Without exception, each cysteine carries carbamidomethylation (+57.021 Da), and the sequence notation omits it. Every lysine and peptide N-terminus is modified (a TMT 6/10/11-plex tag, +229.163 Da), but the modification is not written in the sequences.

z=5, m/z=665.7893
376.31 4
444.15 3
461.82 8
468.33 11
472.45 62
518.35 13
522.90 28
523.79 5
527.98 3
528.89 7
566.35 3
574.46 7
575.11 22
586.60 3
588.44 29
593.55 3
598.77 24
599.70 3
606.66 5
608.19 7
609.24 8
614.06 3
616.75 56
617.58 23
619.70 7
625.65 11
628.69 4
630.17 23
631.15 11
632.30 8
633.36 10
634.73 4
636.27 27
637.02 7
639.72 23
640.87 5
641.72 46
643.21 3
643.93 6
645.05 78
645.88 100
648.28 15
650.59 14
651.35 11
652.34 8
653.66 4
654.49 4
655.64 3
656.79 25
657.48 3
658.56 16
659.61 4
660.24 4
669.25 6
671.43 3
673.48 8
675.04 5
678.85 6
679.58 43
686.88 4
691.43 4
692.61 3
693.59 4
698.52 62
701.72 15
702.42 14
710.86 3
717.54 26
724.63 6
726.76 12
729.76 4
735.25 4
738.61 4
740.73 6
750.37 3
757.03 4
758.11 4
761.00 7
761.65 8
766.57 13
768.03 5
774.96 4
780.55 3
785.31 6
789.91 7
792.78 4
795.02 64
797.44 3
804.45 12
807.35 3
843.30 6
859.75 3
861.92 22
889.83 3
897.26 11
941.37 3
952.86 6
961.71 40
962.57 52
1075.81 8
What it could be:
* RPNVLLLLTDDQDAELGGMTPLKK 99%
PTMs: only the fixed ones | Formula: C139[13C]12H257N34[15N]3O43S | Error: +0.2 ppm | Explained intensity: 17% | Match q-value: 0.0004 | Protein: N-acetylglucosamine-6-sulfatase (Gns, Q8BFR4) | Residues: 38-61 | Measured neutral mass: 3323.910 Da | Stretches of unproven order: R1-L7, D10-Q12, E15-G18, P21-K23
Explained peaks: 376.31: y1, 472.45: y4++, 522.90: y5++, 588.44: y6++, 766.57: y10++, 726.76: y16+++, 518.35: b7++, 575.11: b8++, 625.65: b9++, 804.45: b12++, 861.92: b13++, 1075.81: b18++

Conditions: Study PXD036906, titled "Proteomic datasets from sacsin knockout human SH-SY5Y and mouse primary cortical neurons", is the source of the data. This one is from Mus musculus. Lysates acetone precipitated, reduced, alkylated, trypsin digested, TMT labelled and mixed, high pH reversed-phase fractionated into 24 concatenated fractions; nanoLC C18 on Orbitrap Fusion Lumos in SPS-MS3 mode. Proteins were proteolysed with trypsin. The technique used to fragment the peptides was CID. The fragment scans are low resolution (about ±0.5 m/z).